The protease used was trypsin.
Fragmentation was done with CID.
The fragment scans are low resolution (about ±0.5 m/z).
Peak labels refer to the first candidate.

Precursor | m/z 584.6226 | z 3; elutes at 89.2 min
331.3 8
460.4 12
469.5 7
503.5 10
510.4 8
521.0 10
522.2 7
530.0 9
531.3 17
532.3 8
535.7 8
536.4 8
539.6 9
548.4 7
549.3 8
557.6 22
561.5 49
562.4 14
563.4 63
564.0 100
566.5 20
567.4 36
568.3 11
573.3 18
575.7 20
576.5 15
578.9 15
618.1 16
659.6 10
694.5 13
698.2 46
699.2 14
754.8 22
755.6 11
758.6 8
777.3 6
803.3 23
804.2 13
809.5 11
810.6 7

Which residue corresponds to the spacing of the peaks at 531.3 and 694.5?
The spacing comes out at 163.2. That corresponds to tyrosine (Y), residue mass 163.1.

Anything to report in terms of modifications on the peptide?
Affirmative: oxidation on M1 and carbamidomethylation on C4.

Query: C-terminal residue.
It is arginine (R).

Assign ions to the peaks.
- 331.3: y3 +VGR
- 460.4: y4 +E
- 531.3: y5 +A
- 694.5: y6 +Y
- 809.5: y7 +D
- 469.5: y8²⁺ +K
- 561.5: y10²⁺ +PS
- 618.1: y11²⁺ +L
- 698.2: y12²⁺ +C(cam)
- 754.8: y13²⁺ +I
- 803.3: y14²⁺ +P
- 530.0: b9²⁺
- 521.0: b9-H2O²⁺
- 578.9: p-H2O³⁺
- 532.3: y5+i
- 810.6: y7+i

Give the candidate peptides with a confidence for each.
M(ox)PIC(cam)LPSKDYAEVGR, 0.90 / MP(ox)IC(cam)LPSKDYAEVGR, 0.10
Same sequence; the site is what is uncertain.

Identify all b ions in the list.
b9.